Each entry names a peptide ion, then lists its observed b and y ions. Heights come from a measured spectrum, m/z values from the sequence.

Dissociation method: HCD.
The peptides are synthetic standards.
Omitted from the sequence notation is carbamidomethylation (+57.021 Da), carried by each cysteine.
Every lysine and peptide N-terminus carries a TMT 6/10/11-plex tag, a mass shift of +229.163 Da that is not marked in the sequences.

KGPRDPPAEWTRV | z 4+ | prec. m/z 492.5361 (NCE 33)
#1 [294.218,1.0] b1++
#2 [299.873,3.0] b4+++
#3 [322.728,1.0] b2++
#4 [338.215,100.0] b5+++
#5 [370.566,4.0] b6+++
#6 [375.235,4.0] y3
#7 [402.917,5.0] b7+++
#8 [426.596,6.0] b8+++
#9 [469.610,8.0] b9+++
#10 [478.253,7.0] y8++
#11 [506.819,13.0] b5++
#12 [555.345,2.0] b6++
#13 [561.314,8.0] y4
#14 [639.390,2.0] b8++
#15 [690.357,4.0] y5
#16 [703.911,4.0] b9++
#17 [761.394,3.0] y6
#18 [858.447,3.0] y7
#19 [955.500,15.0] y8

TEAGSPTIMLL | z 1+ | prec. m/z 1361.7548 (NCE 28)
#1 [331.218,7.0] b1
#2 [460.260,25.0] b2
#3 [531.298,27.0] b3
#4 [588.319,20.0] b4
#5 [675.351,100.0] b5
#6 [687.411,16.0] y6
#7 [873.452,34.0] b7
#8 [986.536,84.0] b8
#9 [1117.576,83.0] b9
#10 [1230.660,92.0] b10

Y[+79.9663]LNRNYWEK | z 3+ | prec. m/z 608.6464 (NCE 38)
#1 [346.202,2.0] y3++
#2 [376.276,95.0] y1
#3 [427.734,2.0] y4++
#4 [428.718,50.0] b4++
#5 [473.200,27.0] b1
#6 [485.739,29.0] b5++
#7 [505.318,100.0] y2
#8 [562.806,18.0] y6++
#9 [567.271,18.0] b6++
#10 [586.284,18.0] b2
#11 [619.828,11.0] y7++
#12 [660.310,10.0] b7++
#13 [676.370,13.0] y8++
#14 [691.398,73.0] y3
#15 [700.327,27.0] b3
#16 [724.832,22.0] b8++
#17 [854.461,29.0] y4
#18 [968.504,18.0] y5

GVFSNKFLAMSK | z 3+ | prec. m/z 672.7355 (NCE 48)
#1 [287.192,100.0] b1
#2 [376.276,55.0] y1
#3 [386.260,76.0] b2
#4 [463.308,38.0] y2
#5 [533.328,37.0] b3
#6 [546.334,18.0] b6++
#7 [594.348,23.0] y3
#8 [619.869,12.0] b7++
#9 [620.361,26.0] b4
#10 [665.385,25.0] y4
#11 [676.411,6.0] b8++
#12 [711.929,2.0] b9++
#13 [734.403,23.0] b5
#14 [778.469,11.0] y5
#15 [925.538,7.0] y6

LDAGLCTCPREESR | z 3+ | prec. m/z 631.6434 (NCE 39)
#1 [175.119,34.0] y1
#2 [262.151,100.0] y2
#3 [343.254,14.0] b1
#4 [387.199,10.0] y6++
#5 [391.194,13.0] y3
#6 [458.281,36.0] b2
#7 [467.214,4.0] y7++
#8 [517.738,4.0] y8++
#9 [520.236,8.0] y4
#10 [529.318,11.0] b3
#11 [586.340,57.0] b4
#12 [597.753,2.0] y9++
#13 [654.295,2.0] y10++
#14 [682.806,4.0] y11++
#15 [687.347,3.0] b10++
#16 [699.424,29.0] b5
#17 [718.324,37.0] y12++
#18 [751.868,3.0] b11++
#19 [773.390,2.0] y6
#20 [775.838,11.0] y13++
#21 [816.390,13.0] b12++
#22 [859.455,7.0] b6
#23 [859.906,5.0] b13++
#24 [960.502,2.0] b7
#25 [1120.533,1.0] b8

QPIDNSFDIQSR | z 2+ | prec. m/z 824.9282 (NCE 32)
#1 [175.119,12.5] y1
#2 [262.151,2.5] y2
#3 [358.229,100.0] b1
#4 [390.210,5.0] y3
#5 [455.282,2.5] b2
#6 [503.294,52.5] y4
#7 [568.366,10.0] b3
#8 [618.321,2.5] y5
#9 [646.318,5.0] y11++
#10 [683.393,30.0] b4
#11 [765.389,2.5] y6
#12 [797.435,5.0] b5
#13 [852.421,5.0] y7
#14 [884.468,5.0] b6
#15 [966.464,42.5] y8
#16 [1031.536,5.0] b7
#17 [1081.491,10.0] y9
#18 [1146.563,32.5] b8
#19 [1194.575,5.0] y10
#20 [1259.647,5.0] b9
#21 [1291.628,92.5] y11
#22 [1387.706,2.5] b10